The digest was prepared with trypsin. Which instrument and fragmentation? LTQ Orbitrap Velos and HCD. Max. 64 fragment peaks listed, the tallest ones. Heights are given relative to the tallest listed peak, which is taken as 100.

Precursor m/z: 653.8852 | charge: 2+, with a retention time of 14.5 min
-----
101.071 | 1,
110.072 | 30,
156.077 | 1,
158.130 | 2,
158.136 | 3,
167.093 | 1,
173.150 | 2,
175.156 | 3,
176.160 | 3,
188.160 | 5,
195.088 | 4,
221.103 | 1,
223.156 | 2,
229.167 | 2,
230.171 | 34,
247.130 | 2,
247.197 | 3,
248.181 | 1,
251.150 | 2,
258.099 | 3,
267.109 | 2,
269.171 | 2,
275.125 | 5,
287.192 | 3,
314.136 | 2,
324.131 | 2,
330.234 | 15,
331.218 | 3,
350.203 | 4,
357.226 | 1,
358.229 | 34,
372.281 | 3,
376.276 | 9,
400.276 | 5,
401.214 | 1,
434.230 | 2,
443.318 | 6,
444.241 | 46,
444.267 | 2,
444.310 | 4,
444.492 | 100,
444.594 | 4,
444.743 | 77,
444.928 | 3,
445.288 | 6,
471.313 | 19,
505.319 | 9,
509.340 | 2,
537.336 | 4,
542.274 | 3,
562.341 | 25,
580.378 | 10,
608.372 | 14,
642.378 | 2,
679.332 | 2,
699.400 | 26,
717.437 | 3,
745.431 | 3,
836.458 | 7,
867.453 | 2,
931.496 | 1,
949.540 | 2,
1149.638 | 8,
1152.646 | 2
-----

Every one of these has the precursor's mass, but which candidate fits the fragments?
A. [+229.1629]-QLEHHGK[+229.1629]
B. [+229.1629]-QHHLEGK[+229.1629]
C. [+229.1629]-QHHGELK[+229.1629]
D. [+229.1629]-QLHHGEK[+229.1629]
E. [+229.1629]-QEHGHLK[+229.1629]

[+229.1629]-QLHHGEK[+229.1629], option D. b and y ions matched to peaks: 6 for A, 6 for B, 4 for C, 12 for D and 4 for E.

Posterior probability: 99%
Assignments:
* 376.28 = y1+
* 505.32 = y2+
* 562.34 = y3+
* 699.40 = y4+
* 350.20 = y4++
* 836.46 = y5+
* 949.54 = y6+
* 358.23 = b1+
* 471.31 = b2+
* 608.37 = b3+
* 745.43 = b4+
* 931.50 = b6+
* 330.23 = a1+
* 443.32 = a2+
* 580.38 = a3+
* 717.44 = a4+
* 324.13 = int(HGE)
* 101.07 = imm. Q
* 110.07 = imm. H
* 230.17 = whole tag